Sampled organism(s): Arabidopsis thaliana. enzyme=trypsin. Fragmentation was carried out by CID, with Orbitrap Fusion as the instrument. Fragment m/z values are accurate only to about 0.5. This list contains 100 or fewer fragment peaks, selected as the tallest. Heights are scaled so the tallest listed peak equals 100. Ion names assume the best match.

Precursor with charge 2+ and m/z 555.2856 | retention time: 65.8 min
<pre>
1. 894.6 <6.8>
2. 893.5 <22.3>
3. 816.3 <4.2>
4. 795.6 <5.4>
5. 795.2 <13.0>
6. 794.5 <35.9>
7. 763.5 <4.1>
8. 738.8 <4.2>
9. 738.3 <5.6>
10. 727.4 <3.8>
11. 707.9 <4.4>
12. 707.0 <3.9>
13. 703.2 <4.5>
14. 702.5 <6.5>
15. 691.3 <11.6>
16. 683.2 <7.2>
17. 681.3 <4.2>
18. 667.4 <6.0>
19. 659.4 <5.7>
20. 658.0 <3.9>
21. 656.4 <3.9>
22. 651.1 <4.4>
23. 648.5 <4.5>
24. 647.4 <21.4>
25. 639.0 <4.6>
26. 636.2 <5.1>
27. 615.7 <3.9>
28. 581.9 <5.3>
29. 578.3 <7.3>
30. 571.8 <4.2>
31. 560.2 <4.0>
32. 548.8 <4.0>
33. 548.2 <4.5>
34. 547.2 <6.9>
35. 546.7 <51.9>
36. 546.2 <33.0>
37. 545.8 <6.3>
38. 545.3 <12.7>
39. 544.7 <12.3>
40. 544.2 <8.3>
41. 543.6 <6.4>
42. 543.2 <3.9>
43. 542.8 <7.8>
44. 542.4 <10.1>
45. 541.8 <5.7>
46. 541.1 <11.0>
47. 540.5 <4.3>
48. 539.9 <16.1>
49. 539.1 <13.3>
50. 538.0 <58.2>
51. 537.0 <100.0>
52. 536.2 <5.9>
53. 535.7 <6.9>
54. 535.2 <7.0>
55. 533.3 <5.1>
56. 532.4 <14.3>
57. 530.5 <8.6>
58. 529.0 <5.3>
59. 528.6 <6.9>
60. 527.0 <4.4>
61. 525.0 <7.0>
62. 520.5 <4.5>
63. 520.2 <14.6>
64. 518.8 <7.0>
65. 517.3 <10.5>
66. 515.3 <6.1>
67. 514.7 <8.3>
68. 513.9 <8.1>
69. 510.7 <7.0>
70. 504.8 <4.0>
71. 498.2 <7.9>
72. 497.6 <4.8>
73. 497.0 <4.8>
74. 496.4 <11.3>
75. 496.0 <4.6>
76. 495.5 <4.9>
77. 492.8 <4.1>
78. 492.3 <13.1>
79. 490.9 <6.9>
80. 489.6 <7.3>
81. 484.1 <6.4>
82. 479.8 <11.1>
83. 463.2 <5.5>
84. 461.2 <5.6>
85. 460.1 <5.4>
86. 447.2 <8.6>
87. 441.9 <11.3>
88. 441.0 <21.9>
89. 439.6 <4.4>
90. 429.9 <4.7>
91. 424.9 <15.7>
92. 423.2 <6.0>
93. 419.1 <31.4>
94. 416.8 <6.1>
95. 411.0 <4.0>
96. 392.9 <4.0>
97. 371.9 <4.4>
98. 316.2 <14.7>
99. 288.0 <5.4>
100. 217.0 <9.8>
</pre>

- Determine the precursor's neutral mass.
  It comes to 1108.557 Da, via (m/z − 1.00728) × 2.

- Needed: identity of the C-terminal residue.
  Arginine (R)

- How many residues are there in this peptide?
  Its length is 9 residues.

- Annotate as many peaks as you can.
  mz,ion
419.1,y3+ +PFR
532.4,y4+ +L
647.4,y5+ +D
794.5,y6+ +F
893.5,y7+ +V
217.0,b2+ +TD
316.2,b3+ +V
463.2,b4+ +F
578.3,b5+ +D
691.3,b6+ +L
515.3,y4-NH3+
546.7,precursor-H2O++
533.3,y4+ isotope
648.5,y5+ isotope
894.6,y7+ isotope

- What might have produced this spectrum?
  - TDVFDLPFR: 0.99

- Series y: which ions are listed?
  y3, y4, y5, y6 and y7.

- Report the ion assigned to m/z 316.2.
  The annotation at m/z 316.2 is b3+, which stands for the first 3 residues (TDV), charge 1+.